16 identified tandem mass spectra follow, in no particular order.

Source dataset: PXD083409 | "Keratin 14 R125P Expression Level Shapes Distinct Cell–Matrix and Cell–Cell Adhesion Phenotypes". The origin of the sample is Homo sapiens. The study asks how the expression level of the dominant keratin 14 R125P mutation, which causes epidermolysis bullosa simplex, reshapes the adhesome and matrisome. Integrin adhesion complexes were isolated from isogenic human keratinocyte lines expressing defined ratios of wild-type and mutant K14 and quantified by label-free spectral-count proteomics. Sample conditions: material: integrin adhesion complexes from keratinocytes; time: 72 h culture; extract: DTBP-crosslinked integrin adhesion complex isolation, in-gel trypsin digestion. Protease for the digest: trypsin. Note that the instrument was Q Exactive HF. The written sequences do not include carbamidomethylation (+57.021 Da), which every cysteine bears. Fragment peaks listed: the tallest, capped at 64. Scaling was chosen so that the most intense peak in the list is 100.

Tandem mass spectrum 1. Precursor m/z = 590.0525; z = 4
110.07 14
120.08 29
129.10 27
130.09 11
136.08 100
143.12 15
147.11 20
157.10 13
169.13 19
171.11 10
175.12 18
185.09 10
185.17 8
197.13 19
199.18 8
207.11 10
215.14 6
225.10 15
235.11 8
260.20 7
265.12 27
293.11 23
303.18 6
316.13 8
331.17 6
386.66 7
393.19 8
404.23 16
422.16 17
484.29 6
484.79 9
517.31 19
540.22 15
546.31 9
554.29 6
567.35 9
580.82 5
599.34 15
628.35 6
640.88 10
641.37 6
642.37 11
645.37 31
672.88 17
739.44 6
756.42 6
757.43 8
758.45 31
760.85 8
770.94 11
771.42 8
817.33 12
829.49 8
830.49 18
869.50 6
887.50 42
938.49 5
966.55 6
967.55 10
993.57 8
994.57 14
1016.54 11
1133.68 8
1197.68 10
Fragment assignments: 110.07 is imm H | 120.08 is imm F | 129.10 is y1-H2O | 130.09 is y1-NH3 | 136.08 is imm Y | 147.11 is y1 | 225.10 is b2 | 260.20 is y2 | 316.13 is int PAM(ox) | 393.19 is b4 | 540.22 is b5 | 599.34 is y10^2+ | 640.88 is y11-CH4SO^2+ | 672.88 is y11^2+ | 770.94 is y13^2+ | 817.33 is b7 | 1133.68 is y10-CH4SO | 1197.68 is y10
Suggested sequence: SHPAM(ox)YNPVFPM(ox)NNRPIVIK
P(correct): 90%
Molecular formula: C106H165N29O28S2; Cleavages seen: 8 of 19; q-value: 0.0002; Taxon: Homo sapiens; Measured neutral mass: 2356.181 Da

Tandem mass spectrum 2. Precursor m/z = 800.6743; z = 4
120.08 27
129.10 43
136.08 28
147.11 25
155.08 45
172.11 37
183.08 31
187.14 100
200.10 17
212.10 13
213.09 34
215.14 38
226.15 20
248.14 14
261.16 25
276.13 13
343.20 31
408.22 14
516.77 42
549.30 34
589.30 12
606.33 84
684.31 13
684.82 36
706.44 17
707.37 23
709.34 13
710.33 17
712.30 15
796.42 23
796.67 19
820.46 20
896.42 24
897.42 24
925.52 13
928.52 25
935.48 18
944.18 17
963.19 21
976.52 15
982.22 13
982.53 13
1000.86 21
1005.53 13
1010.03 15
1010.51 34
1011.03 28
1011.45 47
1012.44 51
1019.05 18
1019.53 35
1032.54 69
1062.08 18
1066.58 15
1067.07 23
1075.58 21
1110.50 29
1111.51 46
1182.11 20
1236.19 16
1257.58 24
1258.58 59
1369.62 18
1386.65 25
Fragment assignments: 120.08 is imm F | 129.10 is y1-H2O | 147.11 is y1 | 172.11 is a2 | 183.08 is b2-NH3 | 200.10 is b2 | 261.16 is y2 | 408.22 is y3 | 516.77 is y9^2+ | 589.30 is y5-NH3 | 606.33 is y5 | 712.30 is b10-H2O | 796.42 is precursor-NH3^4+ | 796.67 is precursor-NH3^4+ 13C | 820.46 is y7 | 935.48 is y8 | 1000.86 is y30^3+ | 1019.53 is b22-NH3^2+ | 1032.54 is y9 | 1066.58 is y19^2+ | 1067.07 is y19^2+ 13C | 1182.11 is b25-NH3^2+
Suggested sequence: QAGGGGGTGSPKLVALRLEMSSLPDLTPTFNK
P(correct): 90%
Molecular formula: C139H231N39O45S; Cleavages seen: 9 of 31; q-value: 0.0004; Taxon: Homo sapiens; Measured neutral mass: 3198.668 Da

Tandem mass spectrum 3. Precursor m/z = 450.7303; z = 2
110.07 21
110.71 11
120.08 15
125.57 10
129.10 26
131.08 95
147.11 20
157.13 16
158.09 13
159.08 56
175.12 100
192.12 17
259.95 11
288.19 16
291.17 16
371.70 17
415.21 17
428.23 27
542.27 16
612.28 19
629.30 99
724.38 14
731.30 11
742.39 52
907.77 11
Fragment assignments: 110.07 is imm H | 129.10 is y1-H2O | 131.08 is a2 | 147.11 is y1 | 159.08 is b2 | 291.17 is y3 | 371.70 is y7^2+ | 428.23 is y4 | 542.27 is y5 | 612.28 is y6-NH3 | 629.30 is y6 | 724.38 is y7-H2O | 742.39 is y7
Suggested sequence: SAISNHGSK
P(correct): 99%
Molecular formula: C36H61N13O14; Cleavages seen: 6 of 8; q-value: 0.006; Taxon: Homo sapiens; Measured neutral mass: 899.446 Da

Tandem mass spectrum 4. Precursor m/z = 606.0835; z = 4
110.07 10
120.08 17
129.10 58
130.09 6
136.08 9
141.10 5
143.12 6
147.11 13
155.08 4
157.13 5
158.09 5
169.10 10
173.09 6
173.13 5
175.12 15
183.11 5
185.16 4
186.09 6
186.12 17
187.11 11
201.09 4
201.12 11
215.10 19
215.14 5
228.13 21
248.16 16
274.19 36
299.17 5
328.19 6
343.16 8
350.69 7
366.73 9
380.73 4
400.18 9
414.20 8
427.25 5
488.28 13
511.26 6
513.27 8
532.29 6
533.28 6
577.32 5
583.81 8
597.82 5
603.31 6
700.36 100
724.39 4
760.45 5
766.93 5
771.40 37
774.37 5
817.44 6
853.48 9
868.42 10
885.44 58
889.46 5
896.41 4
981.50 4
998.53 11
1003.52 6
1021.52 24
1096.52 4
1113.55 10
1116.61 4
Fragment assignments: 110.07 is imm H | 120.08 is imm F | 129.10 is y1-H2O | 130.09 is y1-NH3 | 141.10 is b3-H2O^2+ | 147.11 is y1 | 173.09 is y3-H2O^2+ | 248.16 is y2 | 380.73 is b8^2+ | 511.26 is y9^2+ | 577.32 is y5 | 724.39 is y6 | 760.45 is b8 | 766.93 is y15^2+ | 1003.52 is b11 | 1021.52 is y9 | 1116.61 is b12
Suggested sequence: VKAHGPGLEGGLVGKPAEFTIDTK
P(correct): 90%
Molecular formula: C109H177N29O33; Cleavages seen: 9 of 23; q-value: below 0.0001; Taxon: Homo sapiens; Measured neutral mass: 2420.305 Da

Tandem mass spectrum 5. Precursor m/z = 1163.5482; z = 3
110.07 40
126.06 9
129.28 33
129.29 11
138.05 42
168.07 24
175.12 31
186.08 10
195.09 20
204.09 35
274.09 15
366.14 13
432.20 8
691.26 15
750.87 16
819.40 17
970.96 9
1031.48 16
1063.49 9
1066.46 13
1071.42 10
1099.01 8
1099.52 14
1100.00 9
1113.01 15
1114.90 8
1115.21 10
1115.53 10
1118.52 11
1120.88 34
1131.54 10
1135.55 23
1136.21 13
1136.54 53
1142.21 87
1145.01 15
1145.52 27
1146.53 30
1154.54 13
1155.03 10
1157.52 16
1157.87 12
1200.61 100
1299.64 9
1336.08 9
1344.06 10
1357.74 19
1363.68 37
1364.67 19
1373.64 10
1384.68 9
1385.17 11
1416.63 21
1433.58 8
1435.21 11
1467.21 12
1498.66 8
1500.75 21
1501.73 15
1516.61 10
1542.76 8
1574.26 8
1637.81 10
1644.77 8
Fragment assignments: 110.07 is imm H | 175.12 is y1 | 195.09 is b2 | 750.87 is y13^2+ | 819.40 is y7 | 1063.49 is b18^2+ | 1142.21 is precursor-CH4SO^3+ | 1145.01 is b19^2+ | 1145.52 is b19^2+ 13C | 1157.87 is precursor-NH3^3+ | 1200.61 is y11 | 1299.64 is y22^2+ | 1363.68 is y12 | 1385.17 is b24^2+ | 1467.21 is y25^2+ | 1500.75 is y13 | 1574.26 is y27^2+ | 1637.81 is y14
Suggested sequence: HGM(ox)TLTSM(ox)YQNSNIQIHHYPNGIVTVNCAR
P(correct): 90%
Molecular formula: C147H230N46O47S3; Cleavages seen: 11 of 29; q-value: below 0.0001; Taxon: Homo sapiens; Measured neutral mass: 3487.623 Da

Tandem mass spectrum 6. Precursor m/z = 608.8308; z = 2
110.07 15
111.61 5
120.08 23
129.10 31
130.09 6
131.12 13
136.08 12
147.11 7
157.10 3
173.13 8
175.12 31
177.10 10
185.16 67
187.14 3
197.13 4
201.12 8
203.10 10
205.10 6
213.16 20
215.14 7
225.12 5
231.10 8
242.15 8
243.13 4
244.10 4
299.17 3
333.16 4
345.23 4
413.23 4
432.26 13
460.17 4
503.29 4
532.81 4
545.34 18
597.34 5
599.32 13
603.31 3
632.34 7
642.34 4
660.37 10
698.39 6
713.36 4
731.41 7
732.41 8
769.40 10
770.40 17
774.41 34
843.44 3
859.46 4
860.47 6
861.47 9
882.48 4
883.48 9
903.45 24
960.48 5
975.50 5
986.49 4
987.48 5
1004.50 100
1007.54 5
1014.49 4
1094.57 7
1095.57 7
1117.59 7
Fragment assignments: 173.13 is int IS-CO | 175.12 is y1 | 185.16 is a2 | 187.14 is int IT-CO | 197.13 is int IT-H2O | 201.12 is int IS | 203.10 is int TE-CO | 213.16 is b2 | 215.14 is int IT | 231.10 is int TE | 345.23 is y3 | 432.26 is y4 | 460.17 is int TEND | 545.34 is y5 | 660.37 is y6 | 774.41 is y7 | 903.45 is y8 | 986.49 is y9-H2O | 987.48 is y9-NH3 | 1004.50 is y9 | 1117.59 is y10
Suggested sequence: VITENDISGIR
P(correct): 99%
Molecular formula: C51H89N15O19; Cleavages seen: 9 of 10; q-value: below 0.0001; Taxon: Homo sapiens; Measured neutral mass: 1215.647 Da

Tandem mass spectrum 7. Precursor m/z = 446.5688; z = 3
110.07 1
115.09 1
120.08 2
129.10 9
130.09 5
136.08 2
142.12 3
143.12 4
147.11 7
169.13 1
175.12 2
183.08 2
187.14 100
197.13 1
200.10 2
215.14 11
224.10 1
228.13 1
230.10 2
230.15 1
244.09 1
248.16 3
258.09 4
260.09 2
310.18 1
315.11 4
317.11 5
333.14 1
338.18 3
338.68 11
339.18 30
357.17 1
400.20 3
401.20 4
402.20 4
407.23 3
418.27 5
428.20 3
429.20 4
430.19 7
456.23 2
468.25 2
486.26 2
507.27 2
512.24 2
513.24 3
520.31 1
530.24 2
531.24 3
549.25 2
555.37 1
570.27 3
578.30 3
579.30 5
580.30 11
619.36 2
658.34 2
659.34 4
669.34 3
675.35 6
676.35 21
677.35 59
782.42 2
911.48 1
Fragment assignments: 110.07 is imm H | 175.12 is y1 | 183.08 is b2-NH3 | 200.10 is b2 | 456.23 is y4 | 570.27 is y5 | 782.42 is y7 | 911.48 is y8
Suggested sequence: AQLNELVNSHGR
P(correct): 90%
Molecular formula: C55H92N20O19; Cleavages seen: 6 of 11; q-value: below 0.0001; Taxon: Homo sapiens; Measured neutral mass: 1336.685 Da

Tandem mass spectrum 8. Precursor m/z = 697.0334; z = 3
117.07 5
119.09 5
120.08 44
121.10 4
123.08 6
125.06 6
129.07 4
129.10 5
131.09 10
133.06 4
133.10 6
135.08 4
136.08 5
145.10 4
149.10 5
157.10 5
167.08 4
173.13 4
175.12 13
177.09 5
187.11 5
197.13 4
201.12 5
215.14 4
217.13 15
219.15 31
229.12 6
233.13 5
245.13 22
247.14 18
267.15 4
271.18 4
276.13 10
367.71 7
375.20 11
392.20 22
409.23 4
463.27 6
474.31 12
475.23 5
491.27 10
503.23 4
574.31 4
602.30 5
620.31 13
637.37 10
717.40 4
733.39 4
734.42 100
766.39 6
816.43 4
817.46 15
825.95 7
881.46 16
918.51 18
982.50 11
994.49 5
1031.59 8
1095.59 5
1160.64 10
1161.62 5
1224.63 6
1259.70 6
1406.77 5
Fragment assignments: 120.08 is imm F | 136.08 is imm Y | 175.12 is y1 | 187.11 is int SV | 201.12 is int VE-CO | 215.14 is int LT | 217.13 is int PF-CO | 219.15 is a2 | 229.12 is int VE | 245.13 is int PF | 247.14 is b2 | 271.18 is y2-NH3 | 276.13 is int FQ | 367.71 is y6^2+ | 375.20 is b3 | 392.20 is int PFF | 474.31 is y4 | 491.27 is int PFFV | 602.30 is b5-NH3 | 620.31 is int PFFVE | 637.37 is y5 | 717.40 is y6-NH3 | 733.39 is int PFFVEL | 734.42 is y6 | 766.39 is b6 | 817.46 is y7-CH4SO | 881.46 is y7 | 918.51 is y8-CH4SO | 982.50 is y8 | 994.49 is b8 | 1031.59 is y9-CH4SO | 1095.59 is y9 | 1160.64 is y10-CH4SO | 1224.63 is y10 | 1259.70 is y11-CH4SO | 1406.77 is y12-CH4SO
Suggested sequence: VFQPFFVELTM(ox)PYSVIR
P(correct): 99%
Molecular formula: C101H149N21O25S; Cleavages seen: 11 of 16; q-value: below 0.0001; Taxon: Bos taurus; Measured neutral mass: 2088.078 Da

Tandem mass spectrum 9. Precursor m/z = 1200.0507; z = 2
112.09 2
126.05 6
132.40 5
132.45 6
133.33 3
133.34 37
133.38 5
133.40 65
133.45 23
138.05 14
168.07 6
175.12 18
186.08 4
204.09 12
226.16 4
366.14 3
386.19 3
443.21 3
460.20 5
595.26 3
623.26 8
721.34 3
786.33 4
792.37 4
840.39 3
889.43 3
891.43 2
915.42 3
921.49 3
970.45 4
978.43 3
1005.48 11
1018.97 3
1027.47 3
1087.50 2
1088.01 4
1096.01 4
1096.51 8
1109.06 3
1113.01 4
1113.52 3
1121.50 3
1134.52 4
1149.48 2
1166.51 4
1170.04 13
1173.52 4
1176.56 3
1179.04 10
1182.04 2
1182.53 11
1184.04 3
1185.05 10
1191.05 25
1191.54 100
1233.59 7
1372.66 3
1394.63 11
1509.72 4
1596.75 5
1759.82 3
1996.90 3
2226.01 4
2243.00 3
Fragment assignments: 112.09 is imm R-NH3 | 175.12 is y1 | 386.19 is y3-NH3 | 443.21 is y4-NH3 | 460.20 is b4 | 595.26 is a5 | 623.26 is b5 | 721.34 is y7 | 786.33 is b6 | 792.37 is y8 | 891.43 is y9 | 970.45 is b17^2+ | 1005.48 is y10 | 1018.97 is y18-NH3^2+ | 1027.47 is y18^2+ | 1087.50 is y19-NH3^2+ | 1088.01 is y19-NH3^2+ 13C | 1096.01 is y19^2+ | 1096.51 is y19^2+ 13C | 1113.01 is b20^2+ | 1134.52 is y11 | 1149.48 is b9-NH3 | 1166.51 is b9 | 1191.05 is precursor-H2O^2+ | 1191.54 is precursor-NH3^2+ | 1233.59 is y12 | 1372.66 is y13-NH3 | 1394.63 is b11 | 1509.72 is y14-NH3 | 1596.75 is y15-NH3 | 1759.82 is y16-NH3 | 1996.90 is b18
Suggested sequence: (pyro)-QPHNYYSHRVENVASSSGPMR
P(correct): 99%
Molecular formula: C102H151N33O33S; Cleavages seen: 14 of 20; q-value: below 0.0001; Taxon: Homo sapiens; Measured neutral mass: 2398.087 Da

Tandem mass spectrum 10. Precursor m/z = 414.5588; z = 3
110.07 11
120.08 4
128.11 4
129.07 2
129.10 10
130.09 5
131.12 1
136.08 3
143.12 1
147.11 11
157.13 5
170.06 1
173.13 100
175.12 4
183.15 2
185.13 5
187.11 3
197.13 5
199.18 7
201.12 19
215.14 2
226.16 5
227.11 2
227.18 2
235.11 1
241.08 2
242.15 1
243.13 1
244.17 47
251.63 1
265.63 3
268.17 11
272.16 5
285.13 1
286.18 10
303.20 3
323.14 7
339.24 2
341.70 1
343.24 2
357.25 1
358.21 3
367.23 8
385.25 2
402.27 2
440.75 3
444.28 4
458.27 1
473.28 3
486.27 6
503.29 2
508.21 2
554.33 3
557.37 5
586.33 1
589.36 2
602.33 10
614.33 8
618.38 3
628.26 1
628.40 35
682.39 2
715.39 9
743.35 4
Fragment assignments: 110.07 is imm H | 120.08 is imm F | 129.10 is y1-H2O | 130.09 is y1-NH3 | 147.11 is y1 | 187.11 is a2 | 286.18 is y3-NH3 | 303.20 is y3 | 385.25 is y4-NH3 | 402.27 is y4 | 440.75 is y8^2+
Suggested sequence: VDFHNNLVGVK
P(correct): 90%
Molecular formula: C56H88N16O16; Cleavages seen: 4 of 10; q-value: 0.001; Taxon: Homo sapiens; Measured neutral mass: 1240.655 Da

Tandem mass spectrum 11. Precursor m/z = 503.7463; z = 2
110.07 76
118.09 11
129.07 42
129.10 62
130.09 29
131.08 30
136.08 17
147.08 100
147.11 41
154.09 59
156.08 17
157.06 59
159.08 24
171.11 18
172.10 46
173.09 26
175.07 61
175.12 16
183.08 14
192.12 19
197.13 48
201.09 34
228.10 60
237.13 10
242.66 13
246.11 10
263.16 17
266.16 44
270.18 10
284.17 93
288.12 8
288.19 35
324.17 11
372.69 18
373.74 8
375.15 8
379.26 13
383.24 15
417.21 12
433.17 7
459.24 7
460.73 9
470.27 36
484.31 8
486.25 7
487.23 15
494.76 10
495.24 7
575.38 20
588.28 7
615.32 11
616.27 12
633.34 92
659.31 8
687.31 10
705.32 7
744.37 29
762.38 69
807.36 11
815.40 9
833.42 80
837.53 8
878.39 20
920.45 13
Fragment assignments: 129.10 is y1-H2O | 130.09 is y1-NH3 | 147.11 is y1 | 495.24 is precursor-NH3^2+ | 807.36 is y7 | 878.39 is y8
Suggested sequence: KAEAEEAMK
P(correct): 90%
Molecular formula: C41H71N11O16S; Cleavages seen: 3 of 8; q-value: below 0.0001; Taxon: Homo sapiens; Measured neutral mass: 1005.478 Da

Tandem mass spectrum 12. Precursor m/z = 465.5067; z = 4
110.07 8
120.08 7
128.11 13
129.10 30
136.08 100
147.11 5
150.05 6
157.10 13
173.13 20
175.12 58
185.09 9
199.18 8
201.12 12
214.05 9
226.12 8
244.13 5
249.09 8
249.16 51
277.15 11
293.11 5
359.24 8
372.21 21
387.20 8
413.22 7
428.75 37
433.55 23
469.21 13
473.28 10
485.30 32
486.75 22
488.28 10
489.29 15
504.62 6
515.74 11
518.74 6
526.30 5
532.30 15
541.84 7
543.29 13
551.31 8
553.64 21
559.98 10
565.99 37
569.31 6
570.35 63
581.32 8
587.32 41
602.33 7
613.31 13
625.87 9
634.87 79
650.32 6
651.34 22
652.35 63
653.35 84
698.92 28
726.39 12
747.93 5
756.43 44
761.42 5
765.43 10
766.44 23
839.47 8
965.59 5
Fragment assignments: 173.13 is a2 | 175.12 is y1 | 201.12 is b2 | 244.13 is int DK | 249.09 is int TM(ox) | 372.21 is y6^2+ | 387.20 is y3 | 428.75 is y7^2+ | 485.30 is y8^2+ | 504.62 is y13^3+ | 541.84 is y9^2+ | 553.64 is y14^3+ | 570.35 is y10^2+ | 587.32 is y15^3+ | 613.31 is y5-NH3 | 625.87 is y11-H2O^2+ | 634.87 is y11^2+ | 698.92 is y12^2+ | 726.39 is y6-NH3 | 756.43 is y13^2+ | 839.47 is y7-NH3
Suggested sequence: VTM(ox)DKEGLLLLSRPDR
P(correct): 99%
Molecular formula: C79H139N23O26S; Cleavages seen: 12 of 15; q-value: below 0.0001; Taxon: Bos taurus; Measured neutral mass: 1857.998 Da

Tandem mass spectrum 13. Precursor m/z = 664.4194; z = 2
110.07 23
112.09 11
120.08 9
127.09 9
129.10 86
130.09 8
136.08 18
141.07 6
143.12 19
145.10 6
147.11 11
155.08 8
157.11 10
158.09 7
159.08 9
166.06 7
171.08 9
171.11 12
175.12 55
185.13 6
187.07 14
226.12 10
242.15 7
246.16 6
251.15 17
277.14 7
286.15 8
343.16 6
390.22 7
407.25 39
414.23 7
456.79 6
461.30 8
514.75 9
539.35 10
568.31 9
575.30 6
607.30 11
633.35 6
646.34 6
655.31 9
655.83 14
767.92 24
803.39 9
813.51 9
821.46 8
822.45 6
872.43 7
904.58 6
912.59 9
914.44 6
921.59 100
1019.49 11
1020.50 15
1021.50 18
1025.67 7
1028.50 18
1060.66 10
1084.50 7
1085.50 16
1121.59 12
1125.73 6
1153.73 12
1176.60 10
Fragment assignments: 110.07 is imm H | 112.09 is imm R-NH3 | 157.11 is y1-H2O | 158.09 is y1-NH3 | 175.12 is y1 | 251.15 is b2 | 286.15 is y2-NH3 | 390.22 is b3-NH3 | 407.25 is b3 | 456.79 is b8^2+ | 461.30 is y8^2+ | 539.35 is y9^2+ | 813.51 is b7 | 904.58 is y8-NH3 | 912.59 is b8 | 921.59 is y8 | 1025.67 is b9 | 1060.66 is y9-NH3 | 1125.73 is a10 | 1153.73 is b10
Suggested sequence: LHRPPVIVLQR
P(correct): 99%
Molecular formula: C61H106N20O13; Cleavages seen: 6 of 10; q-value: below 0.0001; Taxon: Homo sapiens; Measured neutral mass: 1326.824 Da

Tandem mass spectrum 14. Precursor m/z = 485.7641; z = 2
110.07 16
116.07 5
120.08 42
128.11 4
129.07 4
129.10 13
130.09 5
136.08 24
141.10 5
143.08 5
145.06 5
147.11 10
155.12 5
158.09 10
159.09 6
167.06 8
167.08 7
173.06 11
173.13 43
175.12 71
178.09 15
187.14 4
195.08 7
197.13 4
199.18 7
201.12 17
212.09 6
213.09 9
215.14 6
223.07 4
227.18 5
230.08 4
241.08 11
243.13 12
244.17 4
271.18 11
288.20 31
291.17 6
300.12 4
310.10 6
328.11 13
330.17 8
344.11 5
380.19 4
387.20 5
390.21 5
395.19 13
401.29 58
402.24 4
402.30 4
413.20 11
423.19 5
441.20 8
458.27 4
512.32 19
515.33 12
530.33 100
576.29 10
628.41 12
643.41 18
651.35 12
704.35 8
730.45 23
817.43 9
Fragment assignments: 158.09 is y1-NH3 | 173.13 is int SL-CO | 175.12 is y1 | 199.18 is int LI-CO | 201.12 is int SL | 213.09 is a2 | 215.14 is int LE-CO | 223.07 is b2-H2O | 227.18 is int LI | 241.08 is b2 | 243.13 is int LE | 271.18 is y2-NH3 | 288.20 is y2 | 300.12 is a3 | 310.10 is b3-H2O | 328.11 is b3 | 330.17 is int ESL | 401.29 is y3 | 413.20 is a4 | 423.19 is b4-H2O | 441.20 is b4 | 512.32 is y4-H2O | 530.33 is y4 | 643.41 is y5 | 730.45 is y6
Suggested sequence: (pyro)-QESLELIR
P(correct): 99%
Molecular formula: C42H71N11O15; Cleavages seen: 6 of 7; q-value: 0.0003; Taxon: Bos taurus; Measured neutral mass: 969.514 Da

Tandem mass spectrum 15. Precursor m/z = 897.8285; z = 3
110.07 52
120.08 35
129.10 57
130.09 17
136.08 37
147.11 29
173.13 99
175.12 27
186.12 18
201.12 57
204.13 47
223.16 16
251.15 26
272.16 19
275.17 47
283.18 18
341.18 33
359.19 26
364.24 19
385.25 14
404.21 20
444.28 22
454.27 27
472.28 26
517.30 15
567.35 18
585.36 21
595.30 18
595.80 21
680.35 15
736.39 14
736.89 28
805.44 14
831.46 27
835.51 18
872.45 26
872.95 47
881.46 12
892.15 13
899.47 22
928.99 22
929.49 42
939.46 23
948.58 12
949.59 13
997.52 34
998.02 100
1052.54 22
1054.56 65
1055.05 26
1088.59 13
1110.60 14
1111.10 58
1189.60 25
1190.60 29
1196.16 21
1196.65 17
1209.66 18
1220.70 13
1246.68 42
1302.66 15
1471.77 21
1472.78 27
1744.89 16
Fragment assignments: 110.07 is imm H | 129.10 is y1-H2O | 130.09 is y1-NH3 | 136.08 is imm Y | 147.11 is y1 | 173.13 is a2 | 186.12 is y2-H2O | 201.12 is b2 | 204.13 is y2 | 223.16 is int IH-CO | 251.15 is int IH | 272.16 is int LTG | 275.17 is y3 | 283.18 is int PGK | 341.18 is b4-H2O | 359.19 is b4 | 364.24 is int LIH | 385.25 is int LTGI | 404.21 is y4 | 444.28 is a5 | 454.27 is b5-H2O | 472.28 is b5 | 517.30 is y5 | 567.35 is b6-H2O | 585.36 is b6 | 595.30 is y10^2+ | 595.80 is y10^2+ 13C | 736.39 is y13^2+ | 835.51 is b8 | 872.45 is y16^2+ | 872.95 is y16^2+ 13C | 892.15 is precursor-NH3^3+ | 928.99 is y17^2+ | 929.49 is y17^2+ 13C | 939.46 is y8 | 997.52 is y18^2+ | 1052.54 is y9 | 1110.60 is y20^2+ | 1189.60 is y10 | 1190.60 is y10 13C | 1220.70 is b12 | 1471.77 is y13 | 1472.78 is y13 13C
Suggested sequence: SLTGILIHIGSQPGKHLCVYLEAGK
P(correct): 99%
Molecular formula: C121H199N33O34S; Cleavages seen: 16 of 24; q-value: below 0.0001; Taxon: Homo sapiens; Measured neutral mass: 2690.464 Da

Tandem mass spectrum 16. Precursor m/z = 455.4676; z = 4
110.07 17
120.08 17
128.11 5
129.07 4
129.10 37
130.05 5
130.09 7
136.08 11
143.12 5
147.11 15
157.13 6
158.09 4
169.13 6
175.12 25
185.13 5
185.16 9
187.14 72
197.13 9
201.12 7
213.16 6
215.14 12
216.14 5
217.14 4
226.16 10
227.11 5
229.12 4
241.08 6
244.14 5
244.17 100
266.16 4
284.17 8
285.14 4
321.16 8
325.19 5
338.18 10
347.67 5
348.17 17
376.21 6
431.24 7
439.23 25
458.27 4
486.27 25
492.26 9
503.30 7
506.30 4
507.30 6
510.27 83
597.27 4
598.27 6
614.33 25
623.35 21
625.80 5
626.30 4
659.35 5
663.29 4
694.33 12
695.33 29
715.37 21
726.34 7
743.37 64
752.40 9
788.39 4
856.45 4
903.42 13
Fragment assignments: 110.07 is imm H | 120.08 is imm F | 129.10 is y1-H2O | 130.09 is y1-NH3 | 147.11 is y1 | 216.14 is b2 | 266.16 is y2-H2O | 284.17 is y2 | 431.24 is y3 | 659.35 is y5 | 788.39 is y6 | 903.42 is y7
Suggested sequence: SKDQNETLDEDLFHK
P(correct): 90%
Molecular formula: C77H119N21O30; Cleavages seen: 7 of 14; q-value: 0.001; Taxon: Homo sapiens; Measured neutral mass: 1817.841 Da